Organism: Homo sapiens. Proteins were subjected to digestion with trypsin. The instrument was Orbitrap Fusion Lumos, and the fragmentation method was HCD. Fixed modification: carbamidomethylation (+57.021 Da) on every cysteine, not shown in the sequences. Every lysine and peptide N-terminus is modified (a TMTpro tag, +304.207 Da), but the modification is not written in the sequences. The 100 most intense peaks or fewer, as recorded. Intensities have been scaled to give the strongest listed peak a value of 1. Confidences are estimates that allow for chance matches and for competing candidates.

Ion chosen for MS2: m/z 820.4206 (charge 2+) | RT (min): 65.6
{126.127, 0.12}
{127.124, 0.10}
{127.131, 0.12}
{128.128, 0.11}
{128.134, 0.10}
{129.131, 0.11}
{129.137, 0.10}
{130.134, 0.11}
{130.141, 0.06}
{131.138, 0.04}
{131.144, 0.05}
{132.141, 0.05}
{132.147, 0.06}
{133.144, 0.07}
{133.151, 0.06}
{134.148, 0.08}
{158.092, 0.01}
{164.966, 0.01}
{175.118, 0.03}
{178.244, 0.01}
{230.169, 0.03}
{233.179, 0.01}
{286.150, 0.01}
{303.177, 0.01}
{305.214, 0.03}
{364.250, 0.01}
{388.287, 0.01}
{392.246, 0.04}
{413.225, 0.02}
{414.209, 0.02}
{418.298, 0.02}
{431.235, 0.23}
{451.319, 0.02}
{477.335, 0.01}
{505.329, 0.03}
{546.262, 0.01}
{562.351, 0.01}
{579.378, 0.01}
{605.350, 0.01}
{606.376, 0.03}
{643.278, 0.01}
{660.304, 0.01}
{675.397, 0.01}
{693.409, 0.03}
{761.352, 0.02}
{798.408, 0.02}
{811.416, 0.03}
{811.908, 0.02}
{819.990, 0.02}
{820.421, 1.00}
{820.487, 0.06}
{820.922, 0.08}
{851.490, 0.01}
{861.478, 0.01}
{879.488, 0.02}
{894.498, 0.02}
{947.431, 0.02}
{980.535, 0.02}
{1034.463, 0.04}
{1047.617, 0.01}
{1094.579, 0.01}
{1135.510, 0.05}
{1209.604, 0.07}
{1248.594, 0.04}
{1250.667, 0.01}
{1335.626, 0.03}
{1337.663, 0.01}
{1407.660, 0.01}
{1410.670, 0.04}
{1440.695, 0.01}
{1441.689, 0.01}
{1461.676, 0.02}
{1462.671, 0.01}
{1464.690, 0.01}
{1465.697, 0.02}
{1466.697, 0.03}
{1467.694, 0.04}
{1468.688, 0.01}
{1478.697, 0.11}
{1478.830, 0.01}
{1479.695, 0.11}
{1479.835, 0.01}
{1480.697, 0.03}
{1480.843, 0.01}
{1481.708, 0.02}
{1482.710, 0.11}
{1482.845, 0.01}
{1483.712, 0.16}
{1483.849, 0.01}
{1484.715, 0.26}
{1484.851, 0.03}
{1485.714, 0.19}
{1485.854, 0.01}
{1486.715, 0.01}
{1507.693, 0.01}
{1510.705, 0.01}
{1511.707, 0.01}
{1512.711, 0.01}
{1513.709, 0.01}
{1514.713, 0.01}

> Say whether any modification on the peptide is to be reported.
No, there is none to report.

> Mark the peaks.
126.127: reporter ion; 127.124: reporter ion; 127.131: reporter ion; 128.128: reporter ion; 128.134: reporter ion; 129.131: reporter ion; 129.137: reporter ion; 130.134: reporter ion; 130.141: reporter ion; 131.138: reporter ion; 131.144: reporter ion; 132.141: reporter ion; 132.147: reporter ion; 133.144: reporter ion; 133.151: reporter ion; 134.148: reporter ion; 158.092: y(1)-NH3; 175.118: y(1); 286.150: y(3)-NH3; 303.177: y(3); 305.214: whole tag; 364.250: a(1); 392.246: b(1); 413.225: y(4)-H2O; 414.209: y(4)-NH3; 431.235: y(4); 477.335: a(2); 505.329: b(2); 546.262: y(5); 606.376: b(3); 643.278: y(6)-NH3; 660.304: y(6); 675.397: b(4)-H2O; 693.409: b(4); 761.352: y(7); 811.416: precursor-H2O(2+); 820.421: precursor(2+); 820.922: precursor(2+) 13C; 851.490: a(5); 861.478: b(5)-H2O; 879.488: b(5); 947.431: y(8); 980.535: b(6); 1034.463: y(9); 1094.579: b(7); 1135.510: y(10); 1209.604: b(8); 1248.594: y(11); 1337.663: b(9)

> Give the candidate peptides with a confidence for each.
SLTSWTNDQGAR (confidence 99%)

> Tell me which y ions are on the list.
y1, y3, y4, y5, y6, y7, y8, y9, y10 and y11.

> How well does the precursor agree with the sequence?
The expected m/z is 820.4216, making the error -1.2 ppm.

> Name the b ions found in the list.
b1, b2, b3, b4, b5, b6, b7, b8 and b9.